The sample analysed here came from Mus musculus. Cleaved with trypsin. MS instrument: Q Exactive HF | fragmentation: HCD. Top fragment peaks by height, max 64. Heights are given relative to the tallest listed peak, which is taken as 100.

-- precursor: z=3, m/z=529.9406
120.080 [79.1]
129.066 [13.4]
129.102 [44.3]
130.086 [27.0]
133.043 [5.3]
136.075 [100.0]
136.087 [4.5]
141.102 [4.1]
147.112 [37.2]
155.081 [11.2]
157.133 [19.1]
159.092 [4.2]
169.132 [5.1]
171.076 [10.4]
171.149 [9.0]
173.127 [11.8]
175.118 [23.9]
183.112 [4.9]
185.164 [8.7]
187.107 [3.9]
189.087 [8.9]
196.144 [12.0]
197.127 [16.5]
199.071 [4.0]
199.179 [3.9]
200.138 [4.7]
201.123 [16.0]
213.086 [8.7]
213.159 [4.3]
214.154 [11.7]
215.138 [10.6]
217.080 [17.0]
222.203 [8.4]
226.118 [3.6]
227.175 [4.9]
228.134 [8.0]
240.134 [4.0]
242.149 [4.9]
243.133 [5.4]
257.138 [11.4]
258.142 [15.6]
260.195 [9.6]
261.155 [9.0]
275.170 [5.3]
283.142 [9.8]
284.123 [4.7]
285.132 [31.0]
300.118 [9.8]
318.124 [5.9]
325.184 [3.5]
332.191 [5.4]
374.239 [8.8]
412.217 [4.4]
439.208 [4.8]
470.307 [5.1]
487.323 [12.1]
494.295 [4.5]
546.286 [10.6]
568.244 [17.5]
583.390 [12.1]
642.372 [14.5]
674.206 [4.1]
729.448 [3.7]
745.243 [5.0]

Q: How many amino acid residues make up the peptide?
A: 14 amino acid residues.

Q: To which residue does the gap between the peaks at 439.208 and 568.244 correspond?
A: The gap equals 129.036 and corresponds to glutamate (E), which has a residue mass of 129.043.

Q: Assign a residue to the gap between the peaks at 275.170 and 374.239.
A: gap=99.069; residue=valine (V); residue mass=99.068

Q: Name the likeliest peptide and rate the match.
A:
* HFPGEFGSEILVQK: 99%

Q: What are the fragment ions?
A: 120.080 -> F immonium, 129.102 -> y1-H2O, 130.086 -> y1-NH3, 147.112 -> y1, 257.138 -> a2, 258.142 -> y2-NH3, 275.170 -> y2, 284.123 -> internal PGE, 285.132 -> b2, 374.239 -> y3, 439.208 -> b4, 487.323 -> y4, 568.244 -> b5, 583.390 -> y5-NH3, 729.448 -> y6

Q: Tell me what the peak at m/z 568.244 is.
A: The ion b5 accounts for m/z 568.244: the first 5 residues (HFPGE), charge 1+.

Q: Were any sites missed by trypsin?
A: Zero missed sites.

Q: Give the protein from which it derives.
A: Deubiquitinating protein VCPIP1 (Vcpip1, Q8CDG3), residues 632 to 645.

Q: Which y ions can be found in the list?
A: y1, y2, y3, y4 and y6.